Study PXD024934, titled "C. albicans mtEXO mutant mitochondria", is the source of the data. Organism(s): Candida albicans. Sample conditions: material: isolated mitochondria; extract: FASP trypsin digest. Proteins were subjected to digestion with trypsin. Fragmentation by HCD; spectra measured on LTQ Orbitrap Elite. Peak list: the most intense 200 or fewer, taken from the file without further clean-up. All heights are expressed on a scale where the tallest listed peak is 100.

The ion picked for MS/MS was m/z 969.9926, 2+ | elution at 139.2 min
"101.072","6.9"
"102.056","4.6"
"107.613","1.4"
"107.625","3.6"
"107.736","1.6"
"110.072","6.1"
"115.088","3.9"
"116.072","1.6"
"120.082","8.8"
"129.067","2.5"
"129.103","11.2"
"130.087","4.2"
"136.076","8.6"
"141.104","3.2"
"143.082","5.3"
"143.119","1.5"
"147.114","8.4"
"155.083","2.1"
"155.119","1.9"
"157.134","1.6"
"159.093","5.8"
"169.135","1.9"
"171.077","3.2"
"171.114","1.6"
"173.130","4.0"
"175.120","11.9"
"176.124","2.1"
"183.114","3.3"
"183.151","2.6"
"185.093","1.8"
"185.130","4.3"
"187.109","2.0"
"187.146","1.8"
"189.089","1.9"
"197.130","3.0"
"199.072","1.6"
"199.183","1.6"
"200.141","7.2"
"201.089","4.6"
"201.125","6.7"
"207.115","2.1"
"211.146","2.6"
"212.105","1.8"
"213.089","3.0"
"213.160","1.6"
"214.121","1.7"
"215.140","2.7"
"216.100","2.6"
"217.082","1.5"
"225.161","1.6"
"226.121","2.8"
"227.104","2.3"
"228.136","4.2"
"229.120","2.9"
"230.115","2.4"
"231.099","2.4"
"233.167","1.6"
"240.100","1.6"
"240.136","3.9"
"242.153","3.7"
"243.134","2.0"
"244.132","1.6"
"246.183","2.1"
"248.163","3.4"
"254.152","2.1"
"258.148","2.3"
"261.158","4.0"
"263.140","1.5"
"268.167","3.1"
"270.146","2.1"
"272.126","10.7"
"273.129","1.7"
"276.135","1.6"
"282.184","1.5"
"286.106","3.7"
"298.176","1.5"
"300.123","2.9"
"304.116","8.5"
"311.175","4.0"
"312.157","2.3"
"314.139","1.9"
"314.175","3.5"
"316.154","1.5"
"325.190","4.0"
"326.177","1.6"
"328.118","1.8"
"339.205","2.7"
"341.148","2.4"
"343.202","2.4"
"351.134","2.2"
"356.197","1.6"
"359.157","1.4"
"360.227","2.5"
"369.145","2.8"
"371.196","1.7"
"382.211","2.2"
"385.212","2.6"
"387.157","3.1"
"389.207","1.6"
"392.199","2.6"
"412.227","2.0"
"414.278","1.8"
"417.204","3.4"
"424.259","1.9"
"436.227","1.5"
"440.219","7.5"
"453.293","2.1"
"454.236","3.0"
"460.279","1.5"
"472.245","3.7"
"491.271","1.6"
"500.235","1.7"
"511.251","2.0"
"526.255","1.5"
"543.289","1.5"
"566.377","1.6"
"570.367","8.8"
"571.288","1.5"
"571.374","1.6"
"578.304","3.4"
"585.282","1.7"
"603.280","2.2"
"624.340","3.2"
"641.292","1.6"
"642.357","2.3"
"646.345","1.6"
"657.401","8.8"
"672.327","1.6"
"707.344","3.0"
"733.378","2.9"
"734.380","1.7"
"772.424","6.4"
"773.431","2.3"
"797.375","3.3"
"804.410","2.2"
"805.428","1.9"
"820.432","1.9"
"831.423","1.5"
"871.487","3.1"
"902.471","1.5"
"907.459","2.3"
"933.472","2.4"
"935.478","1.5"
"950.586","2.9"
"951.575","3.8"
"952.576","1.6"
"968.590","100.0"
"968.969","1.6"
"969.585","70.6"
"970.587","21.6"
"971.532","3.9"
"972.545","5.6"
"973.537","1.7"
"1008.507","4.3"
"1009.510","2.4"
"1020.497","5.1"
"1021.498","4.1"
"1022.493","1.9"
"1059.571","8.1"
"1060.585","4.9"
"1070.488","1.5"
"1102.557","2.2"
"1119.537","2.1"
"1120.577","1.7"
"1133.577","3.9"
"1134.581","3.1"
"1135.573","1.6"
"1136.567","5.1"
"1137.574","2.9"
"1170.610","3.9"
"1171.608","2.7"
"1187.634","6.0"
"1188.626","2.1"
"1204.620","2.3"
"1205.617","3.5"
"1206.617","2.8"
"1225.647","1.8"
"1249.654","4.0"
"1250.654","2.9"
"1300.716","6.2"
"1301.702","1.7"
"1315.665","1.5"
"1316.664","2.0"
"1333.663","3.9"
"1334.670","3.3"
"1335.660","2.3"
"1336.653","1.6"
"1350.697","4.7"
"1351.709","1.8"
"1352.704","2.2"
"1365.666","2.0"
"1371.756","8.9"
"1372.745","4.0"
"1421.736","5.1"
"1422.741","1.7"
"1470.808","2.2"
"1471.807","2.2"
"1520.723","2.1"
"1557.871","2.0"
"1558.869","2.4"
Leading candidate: ETSSLATLQTSLESVMNK
Certainty: 0.99
Lower-ranked matches: -
Bonds covered: 14 of 17
Residues whose order the peaks leave open: E1-T2, S3-L5
Assigned peaks: imm. Q 101.072 | a1 102.056 | y1-H2O 129.103 | y1-NH3 130.087 | y1 147.114 | b2-H2O 213.089 | b2 231.099 | y2-NH3 244.132 | y2 261.158 | b3-H2O 300.123 | b4-H2O 387.157 | y3 392.199 | y4 491.271 | b5-H2O 500.235 | y5 578.304 | b7-H2O 672.327 | y6 707.344 | y7 820.432 | y8 907.459 | y9 1008.507 | y9 iso1 1009.510 | y10-NH3 1119.537 | y10 1136.567 | y10 iso1 1137.574 | y11 1249.654 | y11 iso1 1250.654 | y12-NH3 1333.663 | y12-NH3 iso1 1334.670 | y12 1350.697 | y12 iso1 1351.709 | y12 iso2 1352.704 | y13 1421.736 | y13 iso1 1422.741
Likely interfering peptide: TSDLWEALSEASGEDVVK, 2+, precursor 968.47. Ions: b2 189.089 | y2 246.183 | b3 304.116 | y4 460.279 | b5 603.280 | y6 646.345 | y7 733.378 | y8 804.410 | y10 1020.497 | y11 1133.577 | y12 1204.620